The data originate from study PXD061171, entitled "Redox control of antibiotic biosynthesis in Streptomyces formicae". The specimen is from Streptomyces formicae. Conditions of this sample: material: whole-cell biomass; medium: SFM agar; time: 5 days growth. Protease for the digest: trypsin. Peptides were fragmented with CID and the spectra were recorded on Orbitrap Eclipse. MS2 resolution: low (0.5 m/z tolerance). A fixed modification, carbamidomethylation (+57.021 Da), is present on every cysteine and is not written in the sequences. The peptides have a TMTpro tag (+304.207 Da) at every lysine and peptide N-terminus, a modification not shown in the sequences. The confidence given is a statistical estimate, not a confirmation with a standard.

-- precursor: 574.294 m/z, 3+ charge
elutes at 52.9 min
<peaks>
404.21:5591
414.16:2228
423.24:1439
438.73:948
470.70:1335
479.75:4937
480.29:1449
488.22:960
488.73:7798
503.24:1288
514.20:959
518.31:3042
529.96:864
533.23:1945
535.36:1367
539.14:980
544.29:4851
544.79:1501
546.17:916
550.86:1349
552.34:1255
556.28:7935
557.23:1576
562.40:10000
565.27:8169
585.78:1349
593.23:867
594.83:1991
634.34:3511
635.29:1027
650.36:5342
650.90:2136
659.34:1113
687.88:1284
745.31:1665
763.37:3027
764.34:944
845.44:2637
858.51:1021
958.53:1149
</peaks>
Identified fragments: 404.21 is y4, 438.73 is y8 2+, 479.75 is b6 2+, 503.24 is y9 2+, 518.31 is b2, 533.23 is y5, 535.36 is b7-H2O 2+, 544.29 is b7 2+, 585.78 is b8-H2O 2+, 594.83 is b8 2+, 634.34 is y6, 635.29 is y6 isotope, 650.36 is b9-H2O 2+, 659.34 is b9 2+, 687.88 is b10 2+, 745.31 is b11 2+ or y7-H2O, 763.37 is y7, 764.34 is y7 isotope, 845.44 is b5, 958.53 is b6
Ranking:
1) NVPTEIETEGDGR | near certain
PTMs: only the fixed ones; Explained intensity: 47%; Bonds covered: 8 of 12; Species: Streptomyces formicae; Observed mass: 1719.860 Da; Peptide ends: one end was not made by the enzyme